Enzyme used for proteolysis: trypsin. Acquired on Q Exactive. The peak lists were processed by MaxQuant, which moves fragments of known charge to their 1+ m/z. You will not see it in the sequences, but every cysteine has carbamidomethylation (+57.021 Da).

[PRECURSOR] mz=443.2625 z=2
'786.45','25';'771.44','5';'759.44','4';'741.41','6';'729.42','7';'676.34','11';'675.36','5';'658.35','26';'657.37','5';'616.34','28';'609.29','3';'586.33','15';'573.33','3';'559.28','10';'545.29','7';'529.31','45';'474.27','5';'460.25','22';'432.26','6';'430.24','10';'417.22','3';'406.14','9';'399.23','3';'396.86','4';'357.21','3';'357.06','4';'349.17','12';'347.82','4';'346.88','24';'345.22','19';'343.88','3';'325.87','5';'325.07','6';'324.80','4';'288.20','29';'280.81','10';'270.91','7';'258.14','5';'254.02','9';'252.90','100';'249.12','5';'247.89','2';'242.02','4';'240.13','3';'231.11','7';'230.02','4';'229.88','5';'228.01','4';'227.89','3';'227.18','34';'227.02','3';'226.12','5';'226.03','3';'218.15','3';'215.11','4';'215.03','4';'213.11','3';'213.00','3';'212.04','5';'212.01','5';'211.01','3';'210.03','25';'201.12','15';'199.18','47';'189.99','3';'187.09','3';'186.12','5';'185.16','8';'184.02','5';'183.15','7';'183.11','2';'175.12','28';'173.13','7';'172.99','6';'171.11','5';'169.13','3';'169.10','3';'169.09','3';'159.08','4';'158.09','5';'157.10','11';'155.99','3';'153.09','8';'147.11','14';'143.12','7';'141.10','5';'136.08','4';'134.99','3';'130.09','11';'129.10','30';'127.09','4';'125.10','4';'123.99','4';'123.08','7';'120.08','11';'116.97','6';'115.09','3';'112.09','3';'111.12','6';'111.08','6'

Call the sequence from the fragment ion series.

The uncharged mass of the precursor at m/z 443.2625 (2+) is 884.510 Da.

y series read C-terminus first; origin at water plus a proton (19.018):
y1 175.12: +156.10 = R
y 432.26: +257.14 = perhaps E + K, or R + T (order unknown)
y 529.31: +97.05 = P
y 616.34: +87.03 = S
y 729.42: +113.08 = L/I
y 786.45: +57.03 = G
Between the last y ion and the whole peptide (MH+): 99.07 = V

Stepping through the b ions from the N-terminus, beginning from a proton (1.007):
b 157.10: +156.09 = perhaps R, or G + V (order unknown)
b 357.21: +200.11 = perhaps L/I + S, or T + V (order unknown)

What the steps support is VGLSP[257.14 Da]R; they leave the rest open. L stands for leucine or isoleucine, which have the same mass.

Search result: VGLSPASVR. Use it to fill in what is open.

ASV weighs 257.138, for the gap of 257.14.
Calculated mass 884.508 Da; observed 884.510 Da.

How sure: secure
Identified fragments: {"R-NH3 immonium": 112.09, "a2": 129.10, "b2": 157.10, "y1-NH3": 158.09, "y1": 175.12, "b4": 357.21, "y4": 432.26, "y5": 529.31, "y6": 616.34, "y7": 729.42, "y8": 786.45}